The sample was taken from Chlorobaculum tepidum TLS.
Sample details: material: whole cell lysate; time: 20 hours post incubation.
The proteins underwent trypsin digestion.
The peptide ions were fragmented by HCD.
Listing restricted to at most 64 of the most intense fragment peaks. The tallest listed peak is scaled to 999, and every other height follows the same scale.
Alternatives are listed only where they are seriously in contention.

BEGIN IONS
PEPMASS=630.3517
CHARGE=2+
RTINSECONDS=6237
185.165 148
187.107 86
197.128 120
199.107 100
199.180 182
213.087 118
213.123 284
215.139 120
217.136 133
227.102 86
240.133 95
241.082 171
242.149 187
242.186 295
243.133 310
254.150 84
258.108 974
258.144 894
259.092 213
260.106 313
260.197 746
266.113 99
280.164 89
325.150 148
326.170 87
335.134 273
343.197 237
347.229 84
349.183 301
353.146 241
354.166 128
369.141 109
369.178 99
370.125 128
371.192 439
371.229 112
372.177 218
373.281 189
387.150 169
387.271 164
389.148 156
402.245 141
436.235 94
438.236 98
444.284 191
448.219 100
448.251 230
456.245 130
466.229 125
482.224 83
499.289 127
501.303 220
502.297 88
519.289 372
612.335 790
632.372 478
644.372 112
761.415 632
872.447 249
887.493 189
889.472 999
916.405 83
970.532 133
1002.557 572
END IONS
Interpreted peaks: {"y3 +SSR": 349.183, "y4 +V": 448.251, "y5 +A": 519.289, "y6 +L": 632.372, "y7 +E": 761.415, "y8 +Q": 889.472, "y9 +L": 1002.557, "b3 +SAV": 258.144, "b4 +L": 371.229, "b5 +Q": 499.289, "y8-NH3": 872.447, "y8-H2O++": 436.235, "b3-H2O": 240.133, "int LQE": 371.192}
Best match: SAVLQELAVSSR (prob. 0.99)
Formula: C53H94N16O19
Calculated monoisotopic mass: 1258.6881 Da
Precursor mass error: +0.6 ppm
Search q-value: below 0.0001
From protein: Adenosylcobinamide amidohydrolase (CT0414, Q8KFB3)
Residues: 178-189
Taxon: Chlorobaculum tepidum